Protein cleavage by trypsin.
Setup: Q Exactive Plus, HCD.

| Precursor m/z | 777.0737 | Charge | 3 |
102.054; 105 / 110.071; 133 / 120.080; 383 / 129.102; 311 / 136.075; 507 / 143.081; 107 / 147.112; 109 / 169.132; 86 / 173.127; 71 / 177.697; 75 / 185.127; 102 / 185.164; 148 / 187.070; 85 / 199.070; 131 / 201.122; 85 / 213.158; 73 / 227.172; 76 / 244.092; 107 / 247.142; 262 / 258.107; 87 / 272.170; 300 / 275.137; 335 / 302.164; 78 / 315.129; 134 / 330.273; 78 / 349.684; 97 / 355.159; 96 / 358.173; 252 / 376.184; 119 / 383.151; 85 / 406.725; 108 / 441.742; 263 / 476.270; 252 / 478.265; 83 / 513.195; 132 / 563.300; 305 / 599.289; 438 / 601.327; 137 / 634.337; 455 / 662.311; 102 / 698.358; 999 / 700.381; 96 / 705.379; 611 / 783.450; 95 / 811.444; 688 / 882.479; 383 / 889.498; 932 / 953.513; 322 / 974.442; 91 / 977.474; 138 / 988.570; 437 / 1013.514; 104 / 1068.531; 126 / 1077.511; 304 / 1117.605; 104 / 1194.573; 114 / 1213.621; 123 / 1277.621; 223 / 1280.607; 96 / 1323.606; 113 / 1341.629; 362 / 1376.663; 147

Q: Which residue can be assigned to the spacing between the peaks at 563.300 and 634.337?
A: The gap is 71.037, which matches alanine (A), residue mass 71.037.

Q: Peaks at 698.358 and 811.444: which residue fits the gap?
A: The gap amounts to 113.086; the matching residue is leucine or isoleucine (L/I) at residue mass 113.084.

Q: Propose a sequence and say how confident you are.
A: HVYAQVIAAN[Deamidated]GSEVIAAASTVEK (high, 98%)

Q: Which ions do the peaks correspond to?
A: 102.054 (E immonium) | 110.071 (H immonium) | 129.102 (y1-H2O+) | 136.075 (Y immonium) | 143.081 (internal AA) | 147.112 (y1+) | 173.127 (internal TV-CO) | 185.127 (internal IA) | 185.164 (internal VI-CO) | 187.070 (internal AN[Deamidated]) | 201.122 (internal TV) | 213.158 (internal VI) | 244.092 (internal AN[Deamidated]G) | 258.107 (internal AAN[Deamidated]) | 315.129 (internal AAN[Deamidated]G) | 349.684 (b6++) | 441.742 (b8++) | 476.270 (y4+) | 563.300 (y5+) | 599.289 (b5+) | 634.337 (y6+) | 662.311 (b13-H2O++) | 698.358 (b6+) | 705.379 (y7+) | 783.450 (a7+) | 811.444 (b7+) | 882.479 (b8+) | 889.498 (y9+) | 953.513 (b9+) | 988.570 (y10+) | 1068.531 (b10+) | 1117.605 (y11+) | 1194.573 (b12-H2O+) | 1323.606 (b13-H2O+) | 1341.629 (b13+) | 1376.663 (y14+)

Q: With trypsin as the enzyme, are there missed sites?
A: The peptide contains none.